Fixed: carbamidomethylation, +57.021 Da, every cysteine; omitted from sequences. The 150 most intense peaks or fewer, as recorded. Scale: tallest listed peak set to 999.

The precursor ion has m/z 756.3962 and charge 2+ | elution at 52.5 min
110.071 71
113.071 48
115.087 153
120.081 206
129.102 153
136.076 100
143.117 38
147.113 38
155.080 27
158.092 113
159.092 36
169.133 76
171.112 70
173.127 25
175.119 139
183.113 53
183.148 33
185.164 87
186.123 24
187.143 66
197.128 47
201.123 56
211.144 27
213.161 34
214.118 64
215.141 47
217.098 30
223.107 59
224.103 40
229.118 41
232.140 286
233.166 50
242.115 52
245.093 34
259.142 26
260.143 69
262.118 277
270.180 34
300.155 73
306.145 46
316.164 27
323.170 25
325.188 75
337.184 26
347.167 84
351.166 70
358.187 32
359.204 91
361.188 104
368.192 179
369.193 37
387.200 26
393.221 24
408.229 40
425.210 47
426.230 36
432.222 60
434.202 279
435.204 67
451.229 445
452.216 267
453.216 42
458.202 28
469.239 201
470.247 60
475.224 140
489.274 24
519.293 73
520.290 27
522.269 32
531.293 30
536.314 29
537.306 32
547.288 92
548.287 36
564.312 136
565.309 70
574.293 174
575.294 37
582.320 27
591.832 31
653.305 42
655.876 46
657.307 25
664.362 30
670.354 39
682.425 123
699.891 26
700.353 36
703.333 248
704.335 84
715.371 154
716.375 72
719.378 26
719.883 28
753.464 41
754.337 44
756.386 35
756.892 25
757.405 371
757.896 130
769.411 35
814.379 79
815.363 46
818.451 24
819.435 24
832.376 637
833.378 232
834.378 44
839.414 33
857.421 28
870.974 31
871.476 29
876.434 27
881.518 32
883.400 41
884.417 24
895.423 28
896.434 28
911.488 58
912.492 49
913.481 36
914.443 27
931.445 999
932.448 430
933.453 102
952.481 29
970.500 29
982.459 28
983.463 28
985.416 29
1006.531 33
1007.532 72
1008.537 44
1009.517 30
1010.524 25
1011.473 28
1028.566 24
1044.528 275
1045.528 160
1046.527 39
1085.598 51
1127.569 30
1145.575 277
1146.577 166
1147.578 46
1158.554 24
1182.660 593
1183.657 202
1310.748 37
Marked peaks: 175.119: y1; 232.140: y2; 347.167: y3; 475.224: y4; 574.293: y5; 703.333: y6; 832.376: y7; 931.445: y8; 1044.528: y9; 1145.575: y10; 158.092: y1-17; 458.202: y4-17; 1127.569: y10-18; 451.229: b4-17; 564.312: b5-17; 183.113: a2; 185.164: internal-IV-28; 201.123: internal-VE-28; 213.161: internal-IV; 229.118: internal-VE; 575.294: y5 13C; 704.335: y6 13C; 833.378: y7 13C; 834.378: y7 13C2; 932.448: y8 13C; 933.453: y8 13C2; 1045.528: y9 13C; 1046.527: y9 13C2; 1146.577: y10 13C; 1147.578: y10 13C2
Sequence: (-17.03)-QVRTIVEEVQDGR [99%]
PTMs: cyclisation to pyroglutamate on the N-terminus | Molecular formula: C63H106N20O23 | Error: +2.6 ppm | Order not shown by the fragments: Q1-R3

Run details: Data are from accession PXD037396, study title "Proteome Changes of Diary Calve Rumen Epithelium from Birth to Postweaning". The biological material was derived from Bos taurus. Recorded for this sample: strain: Holstein; material: rumen epithelium. The peptides result from digestion with trypsin. The peptide ions were fragmented by HCD; the mass spectrometer was Q Exactive HF.